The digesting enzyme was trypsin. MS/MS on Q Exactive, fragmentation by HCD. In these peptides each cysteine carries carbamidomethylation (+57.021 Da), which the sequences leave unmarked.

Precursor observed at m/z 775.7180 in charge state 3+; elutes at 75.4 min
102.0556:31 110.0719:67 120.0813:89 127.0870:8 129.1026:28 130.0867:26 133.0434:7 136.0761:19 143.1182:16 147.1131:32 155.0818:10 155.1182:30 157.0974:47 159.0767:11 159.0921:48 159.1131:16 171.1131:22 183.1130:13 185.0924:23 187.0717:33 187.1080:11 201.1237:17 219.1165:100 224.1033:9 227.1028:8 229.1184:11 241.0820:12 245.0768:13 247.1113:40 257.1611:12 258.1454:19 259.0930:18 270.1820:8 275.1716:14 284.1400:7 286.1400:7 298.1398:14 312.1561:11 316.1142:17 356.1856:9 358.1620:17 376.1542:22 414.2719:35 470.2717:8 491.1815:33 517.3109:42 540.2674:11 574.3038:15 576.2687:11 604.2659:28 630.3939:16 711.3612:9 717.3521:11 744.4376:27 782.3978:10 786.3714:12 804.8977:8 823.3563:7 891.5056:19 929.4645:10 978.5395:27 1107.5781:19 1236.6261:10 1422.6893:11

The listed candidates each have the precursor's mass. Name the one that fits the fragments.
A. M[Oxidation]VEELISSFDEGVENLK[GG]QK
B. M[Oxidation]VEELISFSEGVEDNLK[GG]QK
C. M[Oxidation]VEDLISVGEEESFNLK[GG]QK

C, peptide M[Oxidation]VEDLISVGEEESFNLK[GG]QK.

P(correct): 99%
Peak annotations: 147.1131 (y1 +K); 275.1716 (y2 +Q); 517.3109 (y3 +K[GG]); 630.3939 (y4 +L); 744.4376 (y5 +N); 891.5056 (y6 +F); 978.5395 (y7 +S); 1107.5781 (y8 +E); 1236.6261 (y9 +E); 1422.6893 (y11 +GE); 804.8977 (y13++ +SV); 247.1113 (b2 +M[Oxidation]V); 376.1542 (b3 +E); 491.1815 (b4 +D); 604.2659 (b5 +L); 717.3521 (b6 +I); 129.1026 (y1-H2O); 130.0867 (y1-NH3); 257.1611 (y2-H2O); 258.1454 (y2-NH3); 183.1130 (b2-CH4SO); 312.1561 (b3-CH4SO); 540.2674 (b5-CH4SO); 786.3714 (b7-H2O); 219.1165 (a2); 576.2687 (a5); 157.0974 (int VG); 159.0767 (int GE-CO); 159.1131 (int SV-CO); 187.0717 (int GE); 187.1080 (int SV); 201.1237 (int IS); 229.1184 (int VE); 241.0820 (int EE-H2O); 245.0768 (int ED); 259.0930 (int EE); 286.1400 (int VGE); 316.1142 (int GEE); 358.1620 (int EDL); 470.2717 (int NLK[GG]); 102.0556 (immonium E); 120.0813 (immonium F)
Probably co-isolated: SPWGCVGHGALYHSQSPEAFFAHCPGIK [z=4] - 185.0924 (b2); 414.2719 (y4); 574.3038 (y5); 711.3612 (y6); 782.3978 (y7); 929.4645 (y8)